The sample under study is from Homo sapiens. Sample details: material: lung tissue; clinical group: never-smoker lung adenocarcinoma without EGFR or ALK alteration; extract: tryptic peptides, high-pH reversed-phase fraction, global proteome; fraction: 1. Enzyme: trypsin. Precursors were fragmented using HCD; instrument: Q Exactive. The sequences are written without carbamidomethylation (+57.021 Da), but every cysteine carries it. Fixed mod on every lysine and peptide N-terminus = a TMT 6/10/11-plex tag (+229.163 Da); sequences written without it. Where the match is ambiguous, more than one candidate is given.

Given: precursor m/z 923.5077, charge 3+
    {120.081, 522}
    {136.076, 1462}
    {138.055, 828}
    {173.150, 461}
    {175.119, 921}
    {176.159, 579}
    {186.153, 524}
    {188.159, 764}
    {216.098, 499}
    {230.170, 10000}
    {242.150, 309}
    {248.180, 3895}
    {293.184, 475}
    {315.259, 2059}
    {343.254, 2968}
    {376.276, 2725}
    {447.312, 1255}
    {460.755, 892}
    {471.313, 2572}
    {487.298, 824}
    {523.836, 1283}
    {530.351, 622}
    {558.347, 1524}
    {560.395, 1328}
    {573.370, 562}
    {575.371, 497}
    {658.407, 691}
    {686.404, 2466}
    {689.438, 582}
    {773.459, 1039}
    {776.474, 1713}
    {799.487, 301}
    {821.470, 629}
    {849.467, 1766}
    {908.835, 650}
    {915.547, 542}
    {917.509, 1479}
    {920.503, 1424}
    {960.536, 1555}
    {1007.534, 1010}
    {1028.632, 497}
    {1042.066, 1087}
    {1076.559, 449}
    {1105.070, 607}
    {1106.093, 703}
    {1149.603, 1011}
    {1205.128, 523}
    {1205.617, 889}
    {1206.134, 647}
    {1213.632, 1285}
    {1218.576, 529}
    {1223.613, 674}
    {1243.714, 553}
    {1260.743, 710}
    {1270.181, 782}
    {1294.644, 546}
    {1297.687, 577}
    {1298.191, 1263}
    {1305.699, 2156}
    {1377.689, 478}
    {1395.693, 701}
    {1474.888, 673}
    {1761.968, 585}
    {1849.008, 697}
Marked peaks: 136.076 imm. Y; 216.098 internal-QS; 230.170 cleaved tag; 242.150 internal-QL; 315.259 a1; 343.254 b1; 376.276 y1; 447.312 y2; 471.313 b2; 530.351 a3; 558.347 b3; 560.395 y3; 658.407 a4; 686.404 b4; 689.438 y4; 773.459 y12(2+); 776.474 y5; 821.470 a5; 849.467 b5; 915.547 y6-17; 917.509 precursor-18(3+); 920.503 b6; 960.536 y16(2+); 1007.534 b7; 1028.632 y7-17; 1042.066 y17(2+); 1076.559 b8-18; 1105.070 b18(2+); 1106.093 y18(2+); 1149.603 y19(2+); 1205.128 y20-17(2+); 1213.632 y20(2+); 1223.613 b9; 1243.714 y9-17; 1260.743 y9; 1294.644 b10; 1377.689 b11-18; 1395.693 b11; 1474.888 y11; 1761.968 y14; 1849.008 y15
Likeliest peptide: LQSQYASSEATISQLRSELAK
Estimated probability: 0.99
Mods: only the fixed ones | Cleavages seen: 16 of 20 | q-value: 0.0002 | Protein: Early endosome antigen 1 (EEA1, Q15075) | Protein positions: 258-278 | Protein's organism: Homo sapiens | Observed mass: 2767.501 Da | Residues whose order the peaks leave open: S8-E9, S13-R16